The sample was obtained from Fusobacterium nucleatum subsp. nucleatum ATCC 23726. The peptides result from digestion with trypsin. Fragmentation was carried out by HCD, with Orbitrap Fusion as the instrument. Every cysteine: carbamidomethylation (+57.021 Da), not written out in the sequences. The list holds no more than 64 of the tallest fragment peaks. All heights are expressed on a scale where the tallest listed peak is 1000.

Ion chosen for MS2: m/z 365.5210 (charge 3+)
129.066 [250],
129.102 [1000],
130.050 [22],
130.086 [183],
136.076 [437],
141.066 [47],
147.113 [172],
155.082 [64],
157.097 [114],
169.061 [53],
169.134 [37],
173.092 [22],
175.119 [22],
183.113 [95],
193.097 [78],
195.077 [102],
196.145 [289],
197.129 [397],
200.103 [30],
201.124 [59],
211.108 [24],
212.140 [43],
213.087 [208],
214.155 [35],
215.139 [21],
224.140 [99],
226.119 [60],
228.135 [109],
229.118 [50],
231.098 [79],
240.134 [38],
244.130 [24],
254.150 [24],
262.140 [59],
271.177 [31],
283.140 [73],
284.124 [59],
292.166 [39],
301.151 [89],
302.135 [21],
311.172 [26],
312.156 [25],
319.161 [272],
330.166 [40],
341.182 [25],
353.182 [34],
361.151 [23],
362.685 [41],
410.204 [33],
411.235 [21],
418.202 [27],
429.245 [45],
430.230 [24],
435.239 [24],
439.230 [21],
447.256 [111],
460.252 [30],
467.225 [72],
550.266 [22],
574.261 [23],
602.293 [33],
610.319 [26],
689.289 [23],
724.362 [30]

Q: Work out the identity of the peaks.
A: 147.113 -> y1 +K, 262.140 -> y2 +D, 319.161 -> y3 +G, 447.256 -> y4 +K, 610.319 -> y5 +Y, 724.362 -> y7 +GG, 362.685 -> y7^2, 129.102 -> y1-18, 130.086 -> y1-17, 244.130 -> y2-18, 301.151 -> y3-18, 302.135 -> y3-17, 429.245 -> y4-18, 430.230 -> y4-17, 418.202 -> y8-18^2, 224.140 -> b2-18, 353.182 -> b3-18, 410.204 -> b4-18, 467.225 -> b5-18, 214.155 -> a2, 136.076 -> Y immonium

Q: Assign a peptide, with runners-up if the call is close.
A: QIEGGYKGDK - high, 99%

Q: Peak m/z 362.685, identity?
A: The peak at m/z 362.685 is assigned to y7^2, which represents the last 7 residues (GGYKGDK), charge 2+.